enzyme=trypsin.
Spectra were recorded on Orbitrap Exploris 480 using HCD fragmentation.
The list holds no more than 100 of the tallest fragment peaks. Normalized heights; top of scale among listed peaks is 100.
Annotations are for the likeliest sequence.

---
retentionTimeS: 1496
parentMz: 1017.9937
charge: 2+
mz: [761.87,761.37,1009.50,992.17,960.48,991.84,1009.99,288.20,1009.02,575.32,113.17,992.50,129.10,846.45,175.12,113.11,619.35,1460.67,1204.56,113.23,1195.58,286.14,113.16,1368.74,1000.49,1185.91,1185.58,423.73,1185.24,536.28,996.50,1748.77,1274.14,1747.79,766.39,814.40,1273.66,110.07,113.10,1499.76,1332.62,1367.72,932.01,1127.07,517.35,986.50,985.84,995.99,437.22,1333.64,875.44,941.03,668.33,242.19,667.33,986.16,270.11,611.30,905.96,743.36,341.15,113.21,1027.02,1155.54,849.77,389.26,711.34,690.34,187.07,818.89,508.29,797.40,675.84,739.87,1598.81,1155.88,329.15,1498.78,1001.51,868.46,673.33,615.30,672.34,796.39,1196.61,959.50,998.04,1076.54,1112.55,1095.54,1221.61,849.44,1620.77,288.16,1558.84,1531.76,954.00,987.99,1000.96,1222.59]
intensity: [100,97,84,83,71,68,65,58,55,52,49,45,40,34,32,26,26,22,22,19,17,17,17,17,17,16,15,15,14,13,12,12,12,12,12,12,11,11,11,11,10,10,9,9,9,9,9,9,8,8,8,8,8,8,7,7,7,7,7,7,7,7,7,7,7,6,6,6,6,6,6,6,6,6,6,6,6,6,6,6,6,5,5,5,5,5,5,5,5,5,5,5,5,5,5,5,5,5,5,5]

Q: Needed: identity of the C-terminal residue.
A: Arginine, symbol R.

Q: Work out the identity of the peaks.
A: 175.12 [y1], 187.07 [b2], 286.14 [b3], 288.20 [y2], 575.32 [y5], 611.30 [y10++], 615.30 [b6], 668.33 [b7-H2O], 672.34 [y6-H2O], 673.33 [b13++], 690.34 [y6], 743.36 [b8], 761.37 [y14++], 761.87 [y14++ 13C], 796.39 [b9-H2O], 814.40 [b9], 818.89 [y15++], 846.45 [y7], 960.48 [y18++], 1204.56 [y10-NH3], 1332.62 [y12-NH3], 1460.67 [b14], 1747.79 [b17]

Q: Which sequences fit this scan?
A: DAVLDTAGAPYDRDASELR (0.99)

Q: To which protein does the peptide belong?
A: Glycolate oxidase, subunit GlcD, putative (DVU_0390, Q72F25, Nitratidesulfovibrio vulgaris), residues 23 to 41.

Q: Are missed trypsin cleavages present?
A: Missed sites: 1, after R13.